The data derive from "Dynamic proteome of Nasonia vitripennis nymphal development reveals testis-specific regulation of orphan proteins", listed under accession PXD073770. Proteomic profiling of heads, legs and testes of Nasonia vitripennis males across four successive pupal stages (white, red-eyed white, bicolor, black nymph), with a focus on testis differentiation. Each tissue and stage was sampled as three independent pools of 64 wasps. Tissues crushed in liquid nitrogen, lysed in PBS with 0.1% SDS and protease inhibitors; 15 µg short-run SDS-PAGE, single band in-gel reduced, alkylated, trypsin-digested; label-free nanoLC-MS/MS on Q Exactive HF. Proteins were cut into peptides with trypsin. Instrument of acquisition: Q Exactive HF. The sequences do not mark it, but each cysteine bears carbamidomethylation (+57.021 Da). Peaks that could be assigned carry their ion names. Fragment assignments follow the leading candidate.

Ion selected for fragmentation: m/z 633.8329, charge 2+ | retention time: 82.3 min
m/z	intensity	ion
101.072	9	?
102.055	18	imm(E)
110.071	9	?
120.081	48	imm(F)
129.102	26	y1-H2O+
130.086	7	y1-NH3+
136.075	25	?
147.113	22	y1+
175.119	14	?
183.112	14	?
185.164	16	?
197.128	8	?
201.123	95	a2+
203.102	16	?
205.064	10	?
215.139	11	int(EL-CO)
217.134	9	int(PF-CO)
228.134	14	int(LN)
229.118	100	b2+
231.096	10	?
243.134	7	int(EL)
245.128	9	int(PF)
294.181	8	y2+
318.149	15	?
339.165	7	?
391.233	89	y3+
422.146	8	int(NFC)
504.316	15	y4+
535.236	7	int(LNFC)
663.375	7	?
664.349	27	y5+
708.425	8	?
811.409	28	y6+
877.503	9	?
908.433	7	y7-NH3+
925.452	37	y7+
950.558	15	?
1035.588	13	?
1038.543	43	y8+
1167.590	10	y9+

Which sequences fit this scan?
#1 VELNFCLPFK: confident

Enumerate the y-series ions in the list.
y1, y2, y3, y4, y5, y6, y7, y8 and y9.

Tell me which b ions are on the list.
b2.

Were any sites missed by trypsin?
Zero missed sites.